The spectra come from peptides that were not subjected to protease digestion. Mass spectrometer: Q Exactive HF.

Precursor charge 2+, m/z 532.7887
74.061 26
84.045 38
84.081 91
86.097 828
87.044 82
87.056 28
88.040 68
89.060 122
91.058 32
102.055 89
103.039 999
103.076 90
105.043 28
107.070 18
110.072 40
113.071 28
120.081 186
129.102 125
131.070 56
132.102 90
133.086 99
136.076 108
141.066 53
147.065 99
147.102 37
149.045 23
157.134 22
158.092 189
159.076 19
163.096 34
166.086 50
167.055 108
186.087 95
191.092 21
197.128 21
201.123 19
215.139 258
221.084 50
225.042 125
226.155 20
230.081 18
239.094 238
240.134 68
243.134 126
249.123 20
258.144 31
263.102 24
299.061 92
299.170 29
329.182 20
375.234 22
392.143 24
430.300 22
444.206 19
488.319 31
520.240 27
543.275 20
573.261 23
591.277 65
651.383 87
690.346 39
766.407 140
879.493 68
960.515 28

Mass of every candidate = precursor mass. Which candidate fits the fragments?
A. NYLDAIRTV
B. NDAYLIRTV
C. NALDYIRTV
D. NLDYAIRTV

Chosen: C (NALDYIRTV).

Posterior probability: 99%
Explained peaks:
86.097: immonium L/I
158.092: a2
766.407: y6
136.076: immonium Y
186.087: b2
651.383: y5
879.493: y7
88.040: immonium D
690.346: b6
488.319: y4
299.170: b3
87.056: a1
74.061: immonium T
375.234: y3
201.123: y2-H2O